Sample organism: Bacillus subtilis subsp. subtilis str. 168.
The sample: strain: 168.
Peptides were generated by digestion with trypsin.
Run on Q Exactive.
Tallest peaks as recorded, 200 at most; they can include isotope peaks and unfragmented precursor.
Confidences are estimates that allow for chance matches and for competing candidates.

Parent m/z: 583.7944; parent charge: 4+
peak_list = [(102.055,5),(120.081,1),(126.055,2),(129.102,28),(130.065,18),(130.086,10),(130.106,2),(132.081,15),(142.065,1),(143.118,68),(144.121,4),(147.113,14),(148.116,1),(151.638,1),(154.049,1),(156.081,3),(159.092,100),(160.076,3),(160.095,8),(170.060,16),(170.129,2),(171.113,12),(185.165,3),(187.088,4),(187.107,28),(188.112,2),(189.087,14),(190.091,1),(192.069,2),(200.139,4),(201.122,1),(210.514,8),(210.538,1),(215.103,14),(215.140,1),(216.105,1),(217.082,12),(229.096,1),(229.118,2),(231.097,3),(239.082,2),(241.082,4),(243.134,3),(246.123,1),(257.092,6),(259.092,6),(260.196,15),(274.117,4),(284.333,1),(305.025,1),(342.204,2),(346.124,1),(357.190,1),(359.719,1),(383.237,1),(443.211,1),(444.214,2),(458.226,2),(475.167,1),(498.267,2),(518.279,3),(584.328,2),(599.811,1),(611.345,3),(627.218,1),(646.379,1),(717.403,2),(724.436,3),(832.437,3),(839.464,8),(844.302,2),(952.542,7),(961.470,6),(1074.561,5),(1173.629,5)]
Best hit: GLWSEEEEAKVIEDAKEEIK (confidence 99%)
Mods: none; Chemical formula: C102H162N24O38; Error: +0.1 ppm; Intensity explained: 66%
Assignments:
imm. E 102.055
y1-H2O+ 129.102
y1-NH3+ 130.086
y1-H2O+ 13C 130.106
a2+ 143.118
a2+ 13C 144.121
y1+ 147.113
y1+ 13C 148.116
imm. W 159.092
imm. W 13C 160.095
b2+ 171.113
internal-SE-CO 189.087
internal-SE-CO 13C 190.091
internal-AK 200.139
internal-IE-CO 215.140
internal-SE 217.082
internal-EE-CO 231.097
internal-EE-H2O 241.082
internal-IE 243.134
internal-WS-CO 246.123
internal-EE 259.092
y2+ 260.196
internal-WS 274.117
internal-SEE 346.124
b3+ 357.190
b4+ 444.214
internal-SEEE 475.167
y4+ 518.279
y5+ 646.379
y6+ 717.403
y7+ 832.437
y8+ 961.470
y9+ 1074.561
y10+ 1173.629